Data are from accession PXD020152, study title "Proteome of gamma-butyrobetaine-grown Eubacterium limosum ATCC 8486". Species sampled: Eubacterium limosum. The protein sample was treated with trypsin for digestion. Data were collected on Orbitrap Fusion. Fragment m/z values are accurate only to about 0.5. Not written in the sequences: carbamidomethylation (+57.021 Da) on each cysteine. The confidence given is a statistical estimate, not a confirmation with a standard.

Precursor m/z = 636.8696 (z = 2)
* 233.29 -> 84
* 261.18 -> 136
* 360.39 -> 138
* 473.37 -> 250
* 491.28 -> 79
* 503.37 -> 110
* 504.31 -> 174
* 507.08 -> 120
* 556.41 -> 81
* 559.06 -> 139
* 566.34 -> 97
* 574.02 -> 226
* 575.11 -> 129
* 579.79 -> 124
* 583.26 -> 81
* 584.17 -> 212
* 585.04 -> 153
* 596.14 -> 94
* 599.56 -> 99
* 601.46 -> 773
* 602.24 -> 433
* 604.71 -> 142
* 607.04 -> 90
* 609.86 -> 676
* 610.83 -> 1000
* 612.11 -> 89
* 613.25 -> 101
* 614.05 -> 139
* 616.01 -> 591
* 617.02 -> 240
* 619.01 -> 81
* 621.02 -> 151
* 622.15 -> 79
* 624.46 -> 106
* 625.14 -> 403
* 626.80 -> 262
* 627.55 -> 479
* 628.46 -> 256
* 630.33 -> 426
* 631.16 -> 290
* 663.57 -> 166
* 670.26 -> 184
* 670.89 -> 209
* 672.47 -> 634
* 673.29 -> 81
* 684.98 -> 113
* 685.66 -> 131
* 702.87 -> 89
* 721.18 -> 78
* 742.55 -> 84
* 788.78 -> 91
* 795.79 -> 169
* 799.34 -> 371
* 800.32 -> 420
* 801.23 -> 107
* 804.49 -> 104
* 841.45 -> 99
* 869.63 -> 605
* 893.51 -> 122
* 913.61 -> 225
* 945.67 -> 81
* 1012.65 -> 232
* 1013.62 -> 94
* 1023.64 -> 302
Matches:
- FIVIQPGETIR - 99%
Modified residues: none; Matched intensity: 27%; Bonds covered: 4 of 10; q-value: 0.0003; Neutral mass: 1271.725 Da; Residues the ladder does not order: F1-I2, P6-R11
Annotated peaks:
233.29 a2
261.18 b2
360.39 b3
473.37 b4
507.08 y9++
601.46 b5
627.55 prec-H2O++
672.47 y6
673.29 y6 13C
800.32 y7
801.23 y7 13C
913.61 y8
1012.65 y9
1013.62 y9 13C